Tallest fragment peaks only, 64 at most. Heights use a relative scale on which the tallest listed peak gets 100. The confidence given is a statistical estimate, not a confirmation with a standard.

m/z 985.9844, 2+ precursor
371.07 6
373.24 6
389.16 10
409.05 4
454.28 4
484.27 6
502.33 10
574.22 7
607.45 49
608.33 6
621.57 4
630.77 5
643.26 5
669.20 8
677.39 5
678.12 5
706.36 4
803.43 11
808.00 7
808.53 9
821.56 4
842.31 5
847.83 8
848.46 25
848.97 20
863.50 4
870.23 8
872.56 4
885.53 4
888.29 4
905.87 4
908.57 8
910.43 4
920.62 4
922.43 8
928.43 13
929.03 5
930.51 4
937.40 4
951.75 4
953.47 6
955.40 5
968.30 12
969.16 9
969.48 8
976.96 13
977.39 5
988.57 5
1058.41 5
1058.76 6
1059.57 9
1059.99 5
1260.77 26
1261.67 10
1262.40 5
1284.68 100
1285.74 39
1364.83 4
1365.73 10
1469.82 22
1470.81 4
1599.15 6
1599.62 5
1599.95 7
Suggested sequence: DSWLGQPEAPSPVPHPTR - confident
PTMs: none; Elemental formula: C88H131N25O27; Calculated mass: 1969.9646 Da; Precursor mass error: -5.3 ppm; Bonds covered: 10 of 17; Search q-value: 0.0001; From protein: UDP-glucose 6-dehydrogenase (AB1Y20_010928, A0AB34IPW3); Protein positions: 8-25; Order not fixed by the main ion series: S2-W3, G5-Q6, P7-E8, A9-S11, P14-H15, T17-R18
Fragment annotation: 373.24 (y3+); 607.45 (y5+); 706.36 (y6+); 803.43 (y7+); 1058.76 (y10+); 1284.68 (y12+); 1469.82 (y14+); 928.43 (y17++); 389.16 (b3+); 502.33 (b4+); 1364.83 (b13+); 848.46 (b16++); 872.56 (y8-H2O+); 371.07 (b3-H2O+); 484.27 (b4-H2O+); 669.20 (b6-H2O+); 976.96 (precursor-H2O++); 608.33 (y5+ iso1); 1285.74 (y12+ iso1); 1470.81 (y14+ iso1)

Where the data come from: Species of origin: Prymnesium parvum. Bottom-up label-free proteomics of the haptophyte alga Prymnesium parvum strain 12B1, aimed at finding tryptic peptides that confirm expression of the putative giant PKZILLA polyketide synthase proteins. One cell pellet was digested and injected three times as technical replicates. Sample details: strain: 12B1; material: lyophilized cell pellet; extract: tryptic peptides (urea/SDS lysate). Proteins were subjected to digestion with trypsin. For these measurements the instrument was Orbitrap Fusion and fragmentation was done by CID. MS2 resolution: low (0.5 m/z tolerance).